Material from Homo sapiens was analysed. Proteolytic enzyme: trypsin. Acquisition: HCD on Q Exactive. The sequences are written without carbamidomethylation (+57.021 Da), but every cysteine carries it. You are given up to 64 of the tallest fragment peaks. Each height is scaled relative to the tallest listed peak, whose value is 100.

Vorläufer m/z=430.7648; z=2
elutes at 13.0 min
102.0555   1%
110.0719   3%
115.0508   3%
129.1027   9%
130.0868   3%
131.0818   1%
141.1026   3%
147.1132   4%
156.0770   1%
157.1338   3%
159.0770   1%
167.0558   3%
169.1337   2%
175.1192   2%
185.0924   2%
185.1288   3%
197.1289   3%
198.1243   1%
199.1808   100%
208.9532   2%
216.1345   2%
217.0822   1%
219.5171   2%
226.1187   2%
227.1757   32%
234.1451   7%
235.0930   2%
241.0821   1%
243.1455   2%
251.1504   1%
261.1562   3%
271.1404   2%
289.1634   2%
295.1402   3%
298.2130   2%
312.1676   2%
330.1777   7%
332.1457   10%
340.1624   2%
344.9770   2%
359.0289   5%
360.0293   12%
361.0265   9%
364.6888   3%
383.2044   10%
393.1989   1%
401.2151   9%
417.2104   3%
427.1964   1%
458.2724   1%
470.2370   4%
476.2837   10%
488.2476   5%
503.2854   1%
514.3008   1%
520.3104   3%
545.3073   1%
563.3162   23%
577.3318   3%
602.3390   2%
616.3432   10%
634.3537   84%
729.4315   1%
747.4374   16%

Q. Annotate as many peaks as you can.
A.
147.1132: y_1 +K
234.1451: y_2 +S
476.2837: y_3 +K(gg)
563.3162: y_4 +S
634.3537: y_5 +A
747.4374: y_6 +L
227.1757: b_2 +LL
298.2130: b_3 +A
129.1027: y_1-H2O
130.0868: y_1-NH3
216.1345: y_2-H2O
458.2724: y_3-H2O
545.3073: y_4-H2O
616.3432: y_5-H2O
729.4315: y_6-H2O
199.1808: a_2
131.0818: AS-CO internal
157.1338: LA-CO internal
159.0770: AS internal
185.1288: LA internal
312.1676: SK(gg)-H2O internal
330.1777: SK(gg) internal
383.2044: ASK(gg)-H2O internal
401.2151: ASK(gg) internal
417.2104: SK(gg)S internal
488.2476: ASK(gg)S internal
514.3008: LASK(gg) internal

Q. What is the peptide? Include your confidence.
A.
#1 LLASK(gg)SK: 99%

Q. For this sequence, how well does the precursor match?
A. Theoretical m/z 430.7636; mass error +2.7 ppm.

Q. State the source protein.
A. Protein fem-1 homolog C (FEM1C, Q96JP0), residues 22 to 28 (not unique: other genes encoding it, 1).

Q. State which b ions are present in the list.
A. b2 and b3.

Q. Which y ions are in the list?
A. y1, y2, y3, y4, y5 and y6.